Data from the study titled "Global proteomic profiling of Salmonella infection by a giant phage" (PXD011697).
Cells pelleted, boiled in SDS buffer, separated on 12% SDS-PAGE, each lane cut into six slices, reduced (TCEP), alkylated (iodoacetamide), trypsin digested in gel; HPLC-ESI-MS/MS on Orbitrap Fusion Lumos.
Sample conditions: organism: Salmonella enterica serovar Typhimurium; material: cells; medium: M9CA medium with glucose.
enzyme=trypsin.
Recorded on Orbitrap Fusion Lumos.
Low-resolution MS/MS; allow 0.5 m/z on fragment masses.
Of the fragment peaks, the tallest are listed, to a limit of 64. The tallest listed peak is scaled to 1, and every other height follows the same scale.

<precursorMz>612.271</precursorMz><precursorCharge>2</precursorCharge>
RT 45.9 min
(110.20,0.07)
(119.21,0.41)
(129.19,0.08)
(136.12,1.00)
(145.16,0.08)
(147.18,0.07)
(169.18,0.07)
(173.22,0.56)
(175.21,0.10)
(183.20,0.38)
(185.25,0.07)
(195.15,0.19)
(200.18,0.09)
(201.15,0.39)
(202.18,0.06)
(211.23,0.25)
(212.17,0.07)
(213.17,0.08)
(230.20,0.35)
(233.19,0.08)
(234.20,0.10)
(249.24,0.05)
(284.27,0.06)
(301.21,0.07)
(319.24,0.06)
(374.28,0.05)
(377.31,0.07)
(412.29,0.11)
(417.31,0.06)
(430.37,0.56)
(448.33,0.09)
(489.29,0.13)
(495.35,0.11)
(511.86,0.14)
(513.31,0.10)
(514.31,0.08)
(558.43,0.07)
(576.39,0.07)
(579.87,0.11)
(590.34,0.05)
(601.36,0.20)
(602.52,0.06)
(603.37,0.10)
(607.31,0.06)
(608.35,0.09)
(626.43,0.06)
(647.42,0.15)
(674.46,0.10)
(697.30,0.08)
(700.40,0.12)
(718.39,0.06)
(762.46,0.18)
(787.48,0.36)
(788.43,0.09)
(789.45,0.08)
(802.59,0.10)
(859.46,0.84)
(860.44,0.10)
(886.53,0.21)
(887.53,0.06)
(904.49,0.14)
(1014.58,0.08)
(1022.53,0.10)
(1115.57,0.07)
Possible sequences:
1. TAM(+15.99)DDAWLER | 0.90
Modifications: oxidation on M3
Elemental formula: C51H78N14O19S
Bonds covered: 4 of 9
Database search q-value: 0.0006
Neutral mass: 1222.527 Da
Identified fragments: 175.21 -> y1 +R; 674.46 -> y5; 904.49 -> y7 +DD; 173.22 -> b2 +TA; 886.53 -> y7-H2O; 145.16 -> a2